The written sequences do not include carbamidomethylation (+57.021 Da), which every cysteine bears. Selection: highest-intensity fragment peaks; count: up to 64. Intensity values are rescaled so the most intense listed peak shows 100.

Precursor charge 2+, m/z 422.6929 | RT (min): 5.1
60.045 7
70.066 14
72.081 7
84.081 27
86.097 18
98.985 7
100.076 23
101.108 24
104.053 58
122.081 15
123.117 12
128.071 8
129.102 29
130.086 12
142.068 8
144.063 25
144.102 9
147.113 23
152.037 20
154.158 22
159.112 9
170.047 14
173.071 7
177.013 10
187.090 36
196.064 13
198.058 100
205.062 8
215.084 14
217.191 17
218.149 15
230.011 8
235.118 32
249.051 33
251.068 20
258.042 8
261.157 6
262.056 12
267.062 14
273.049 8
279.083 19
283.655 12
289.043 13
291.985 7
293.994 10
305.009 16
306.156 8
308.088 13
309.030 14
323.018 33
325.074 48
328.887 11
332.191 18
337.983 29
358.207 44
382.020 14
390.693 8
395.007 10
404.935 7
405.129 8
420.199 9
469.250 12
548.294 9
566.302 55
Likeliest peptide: MM[+15.9949]PHANK
Confidence: more likely than not, 75%
Other contenders: M[+15.9949]MPHANK (less likely, 25%)
Positional isomers that this scan does not fully resolve.
Species: Mus musculus
Assigned peaks for the leading candidate:
70.07: Imm-P
84.08: Imm-K-NH3
101.11: Imm-K
104.05: Imm-M
129.10: y1-H2O
130.09: y1-NH3
147.11: y1
215.08: b2-CH4SO
261.16: y2
279.08: b2
283.66: y5^2+
332.19: y3
390.69: prec-CH4SO^2+
469.25: y4
566.30: y5

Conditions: Biological source: Mus musculus. Sample details: material: cerebrospinal fluid; extract: ENRICH-iST bead enrichment. Digestion: trypsin. Acquisition instrument: Q Exactive.